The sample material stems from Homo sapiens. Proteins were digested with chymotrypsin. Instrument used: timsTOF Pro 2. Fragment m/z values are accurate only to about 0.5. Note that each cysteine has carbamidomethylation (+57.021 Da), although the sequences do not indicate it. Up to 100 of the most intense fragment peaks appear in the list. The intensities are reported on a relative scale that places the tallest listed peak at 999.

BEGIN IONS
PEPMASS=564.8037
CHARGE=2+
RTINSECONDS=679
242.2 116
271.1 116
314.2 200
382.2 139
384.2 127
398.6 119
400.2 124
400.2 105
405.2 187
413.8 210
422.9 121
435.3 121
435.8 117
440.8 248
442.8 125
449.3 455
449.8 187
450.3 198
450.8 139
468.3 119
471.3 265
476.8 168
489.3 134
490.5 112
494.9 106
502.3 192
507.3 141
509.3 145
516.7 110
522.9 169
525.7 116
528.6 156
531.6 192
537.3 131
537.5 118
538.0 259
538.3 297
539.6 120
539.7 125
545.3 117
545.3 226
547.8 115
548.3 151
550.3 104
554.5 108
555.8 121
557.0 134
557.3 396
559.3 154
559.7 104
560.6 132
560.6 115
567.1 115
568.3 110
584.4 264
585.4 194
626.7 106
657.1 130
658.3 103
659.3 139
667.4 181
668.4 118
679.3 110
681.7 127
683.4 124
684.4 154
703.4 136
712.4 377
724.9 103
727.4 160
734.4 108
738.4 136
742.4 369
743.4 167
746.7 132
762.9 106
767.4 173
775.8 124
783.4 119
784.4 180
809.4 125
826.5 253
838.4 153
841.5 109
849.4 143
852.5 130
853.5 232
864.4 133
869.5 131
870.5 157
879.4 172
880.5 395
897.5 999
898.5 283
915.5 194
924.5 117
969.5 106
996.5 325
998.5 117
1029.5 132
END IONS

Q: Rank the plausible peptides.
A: VNKEIQNAVN (confident)

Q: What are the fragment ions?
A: 314.2 -> a3 | 400.2 -> y4-NH3 | 449.3 -> b8++ or y8-H2O++ | 471.3 -> b4 | 545.3 -> y5 | 555.8 -> precursor-H2O++ | 584.4 -> b5 | 658.3 -> y6 | 712.4 -> b6 | 809.4 -> b7-NH3 | 826.5 -> b7 | 879.4 -> b8-H2O | 880.5 -> b8-NH3 | 897.5 -> b8 | 915.5 -> y8 | 996.5 -> b9 | 1029.5 -> y9

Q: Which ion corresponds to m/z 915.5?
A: m/z 915.5 is due to y8, that is, the last 8 residues (KEIQNAVN), charge 1+.